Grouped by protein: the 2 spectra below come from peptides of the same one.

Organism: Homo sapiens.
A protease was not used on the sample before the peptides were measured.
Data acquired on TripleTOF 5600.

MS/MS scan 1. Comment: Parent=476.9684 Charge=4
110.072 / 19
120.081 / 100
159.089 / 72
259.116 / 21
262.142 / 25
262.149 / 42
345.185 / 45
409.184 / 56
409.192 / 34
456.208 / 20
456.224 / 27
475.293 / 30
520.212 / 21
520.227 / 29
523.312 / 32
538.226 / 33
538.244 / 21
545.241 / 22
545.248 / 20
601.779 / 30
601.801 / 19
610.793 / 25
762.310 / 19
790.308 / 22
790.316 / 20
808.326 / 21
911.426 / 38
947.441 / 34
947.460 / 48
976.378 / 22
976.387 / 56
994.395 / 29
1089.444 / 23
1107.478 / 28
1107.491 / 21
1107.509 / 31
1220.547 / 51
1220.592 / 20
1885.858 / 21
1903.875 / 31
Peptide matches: {"ESWMHHWLLFEM(+15.99)SR": "near certain, 99%"}
What each peak is:
ion	m/z
Imm-H	110.07
Imm-F	120.08
Imm-W	159.09
y2	262.15
y3-CH4SO	345.19
y3	409.18
y4-H2O	520.21
y4	538.23
b8-H2O++	545.24
b9-H2O++	601.78
b6-H2O	790.31
b6	808.33
b7-H2O	976.39
b7	994.40
b8	1107.48
b9	1220.55

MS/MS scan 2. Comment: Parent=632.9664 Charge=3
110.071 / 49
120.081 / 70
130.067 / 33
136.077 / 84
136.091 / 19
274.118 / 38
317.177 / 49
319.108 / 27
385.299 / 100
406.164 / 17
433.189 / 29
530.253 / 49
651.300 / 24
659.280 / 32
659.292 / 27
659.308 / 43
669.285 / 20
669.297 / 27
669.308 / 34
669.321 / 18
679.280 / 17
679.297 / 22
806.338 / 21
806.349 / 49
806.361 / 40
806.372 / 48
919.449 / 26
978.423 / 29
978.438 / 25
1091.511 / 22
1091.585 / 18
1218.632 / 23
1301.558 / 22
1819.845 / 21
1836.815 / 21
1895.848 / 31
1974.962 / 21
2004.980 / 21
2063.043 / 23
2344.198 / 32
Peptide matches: {"SWMHHWLLFEMSRH": "near certain, 99%"}
What each peak is:
ion	m/z
Imm-H	110.07
Imm-F	120.08
b2	274.12
int MHH	406.16
b6++	433.19
y4	530.25
y5	659.29
y10-H2O++	669.32
b5	679.28
y6	806.36
y7	919.45
b7	978.44
b8	1091.51
y9	1218.63

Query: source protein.
HLA class II histocompatibility antigen gamma chain (CD74, P04233).

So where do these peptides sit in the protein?
ESWMHHWLLFEMSR (182-195), SWMHHWLLFEMSRH (183-196).

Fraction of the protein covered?
Together they cover 15 out of 296 residues (5%).